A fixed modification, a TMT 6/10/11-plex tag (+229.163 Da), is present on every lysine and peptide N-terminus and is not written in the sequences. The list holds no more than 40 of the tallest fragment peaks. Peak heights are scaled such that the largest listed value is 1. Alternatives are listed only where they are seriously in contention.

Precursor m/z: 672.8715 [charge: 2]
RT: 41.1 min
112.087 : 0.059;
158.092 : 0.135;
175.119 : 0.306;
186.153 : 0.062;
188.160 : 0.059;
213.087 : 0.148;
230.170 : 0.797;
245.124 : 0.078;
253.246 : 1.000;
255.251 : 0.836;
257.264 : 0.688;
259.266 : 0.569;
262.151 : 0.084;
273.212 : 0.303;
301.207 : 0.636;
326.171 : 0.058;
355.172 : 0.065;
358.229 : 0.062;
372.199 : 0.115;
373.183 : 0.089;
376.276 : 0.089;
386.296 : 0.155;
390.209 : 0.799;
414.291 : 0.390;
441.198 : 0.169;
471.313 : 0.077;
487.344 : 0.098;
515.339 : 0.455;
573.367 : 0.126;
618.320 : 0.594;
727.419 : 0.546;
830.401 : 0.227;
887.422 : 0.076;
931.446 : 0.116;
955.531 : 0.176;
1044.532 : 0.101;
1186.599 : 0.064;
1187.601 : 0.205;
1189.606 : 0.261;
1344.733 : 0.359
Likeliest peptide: AITPDLDQSR
Estimated confidence: secure, 99%
Calculated monoisotopic mass: 1343.7248 Da
Intensity explained: 62%
Cleavages seen: 7 of 9
Source protein: ATP-dependent (S)-NAD(P)H-hydrate dehydratase (KIW84_014939, A0A9D5H090)
Protein positions: 66-75
Taxon: Pisum sativum
Neutral mass: 1343.728 Da
Residues the ladder does not order: P4-D5, L6-D7
What each peak is: y1 175.12, y2 262.15, y3 390.21, y5 618.32, y7 830.40, y8 931.45, y9 1044.53, b1 301.21, b2 414.29, b3 515.34, b5 727.42, b7 955.53, y1-NH3 158.09, y2-NH3 245.12, y3-H2O 372.20, y3-NH3 373.18, a1 273.21, a2 386.30, a3 487.34, precursor 1344.73, internal PD 213.09, internal PDL 326.17, internal PDLD 441.20, immonium R-NH3 112.09, cleaved tag 230.17

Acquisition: Sample species: Lathyrus oleraceus subsp. oleraceus. Sample details: material: seed protein isolate. The digesting enzyme was trypsin. The mass spectrometer was Q Exactive.